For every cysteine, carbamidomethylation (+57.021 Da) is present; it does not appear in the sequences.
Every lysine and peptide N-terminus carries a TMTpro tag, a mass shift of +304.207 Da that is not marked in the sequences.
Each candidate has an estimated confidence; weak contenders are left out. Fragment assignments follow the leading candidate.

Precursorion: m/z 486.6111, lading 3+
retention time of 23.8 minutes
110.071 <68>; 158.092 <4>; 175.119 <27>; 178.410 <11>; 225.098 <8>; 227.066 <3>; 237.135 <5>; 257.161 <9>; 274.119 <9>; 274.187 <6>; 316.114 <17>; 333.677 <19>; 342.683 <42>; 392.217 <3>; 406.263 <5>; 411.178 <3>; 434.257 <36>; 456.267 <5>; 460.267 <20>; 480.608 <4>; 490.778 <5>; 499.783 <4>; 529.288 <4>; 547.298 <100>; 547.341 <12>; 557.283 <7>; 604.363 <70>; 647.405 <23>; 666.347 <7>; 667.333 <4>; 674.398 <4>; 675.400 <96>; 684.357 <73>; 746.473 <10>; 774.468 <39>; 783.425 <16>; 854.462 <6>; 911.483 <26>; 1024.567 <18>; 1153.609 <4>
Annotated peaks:
- 175.119: y1 +R
- 274.187: y2 +V
- 460.267: y3 +W
- 547.298: y4 +S
- 684.357: y5 +H
- 342.683: y5^2+
- 783.425: y6 +V
- 392.217: y6^2+
- 854.462: y7 +A
- 911.483: y8 +G
- 1024.567: y9 +L
- 434.257: b1 +E
- 547.341: b2 +L
- 604.363: b3 +G
- 675.400: b4 +A
- 774.468: b5 +V
- 456.267: b6^2+ +H
- 499.783: b7^2+ +S
- 158.092: y1-NH3
- 257.161: y2-NH3
- 529.288: y4-H2O
- 666.347: y5-H2O
- 667.333: y5-NH3
- 333.677: y5-H2O^2+
- 490.778: b7-H2O^2+
- 406.263: a1
- 647.405: a4
- 746.473: a5
- 480.608: parent-H2O^3+
- 225.098: HS internal
- 237.135: VH internal
- 274.119: SW internal
- 411.178: HSW internal
- 110.071: immonium H
Proposed sequence: ELGAVHSWVR
Reliability: firm
Modifications: only the fixed ones; Molecular formula: C60[13C]7H105N17[15N]2O17; Mass error: +0.2 ppm; Matched intensity: 94%; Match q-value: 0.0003; Source protein: Period circadian protein homolog 1 (PER1, O15534); Observed mass: 1456.811 Da

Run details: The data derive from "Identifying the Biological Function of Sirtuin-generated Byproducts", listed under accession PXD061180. The biological source of the sample is Homo sapiens. Recorded for this sample: strain: HCT116; material: cell lysate; extract: soluble fraction after 48-58 °C heat gradient; multiplexed treatments: water control, O-acetyl-ADP-ribose, ADP-ribose, nicotinamide, NAD, AMP (1 mM each). Proteins were cut into peptides with trypsin. MS/MS on Orbitrap Fusion Lumos, fragmentation by HCD.